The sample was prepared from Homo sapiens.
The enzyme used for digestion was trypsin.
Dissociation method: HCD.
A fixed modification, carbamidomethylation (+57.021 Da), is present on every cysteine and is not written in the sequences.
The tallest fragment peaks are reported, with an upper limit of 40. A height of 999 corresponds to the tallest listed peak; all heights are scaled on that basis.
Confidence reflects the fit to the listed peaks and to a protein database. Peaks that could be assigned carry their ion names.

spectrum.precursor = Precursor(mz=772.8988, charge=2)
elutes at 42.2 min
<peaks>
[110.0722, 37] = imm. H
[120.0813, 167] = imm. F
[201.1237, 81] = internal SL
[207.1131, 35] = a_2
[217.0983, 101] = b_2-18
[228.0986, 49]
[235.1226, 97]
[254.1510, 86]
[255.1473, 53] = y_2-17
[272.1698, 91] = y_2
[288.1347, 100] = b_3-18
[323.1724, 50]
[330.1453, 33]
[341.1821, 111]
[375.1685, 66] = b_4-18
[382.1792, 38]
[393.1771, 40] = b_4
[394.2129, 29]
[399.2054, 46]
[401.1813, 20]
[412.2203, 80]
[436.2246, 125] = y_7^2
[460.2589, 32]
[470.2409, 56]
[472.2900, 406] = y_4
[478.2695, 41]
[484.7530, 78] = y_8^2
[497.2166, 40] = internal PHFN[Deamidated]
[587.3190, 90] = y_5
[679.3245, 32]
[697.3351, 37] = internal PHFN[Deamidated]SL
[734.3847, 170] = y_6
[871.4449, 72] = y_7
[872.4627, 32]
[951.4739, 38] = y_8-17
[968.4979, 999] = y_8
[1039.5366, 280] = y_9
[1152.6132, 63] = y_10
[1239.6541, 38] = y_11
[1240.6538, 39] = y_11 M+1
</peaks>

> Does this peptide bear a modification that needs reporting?
Yes - deamidation on N10.

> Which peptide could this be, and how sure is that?
FSASLAPHFN[Deamidated]SLPR (99%)

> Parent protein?
Thioredoxin domain-containing protein 15 (TXNDC15, Q96J42), residues 222 to 235.

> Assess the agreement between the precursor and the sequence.
m/z calculated: 772.8964. Resulting error: +3.1 ppm.

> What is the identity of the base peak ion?
At m/z 968.4979 the ion is y_8, which denotes the last 8 residues (PHFNSLPR), charge 1+.

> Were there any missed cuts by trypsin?
No.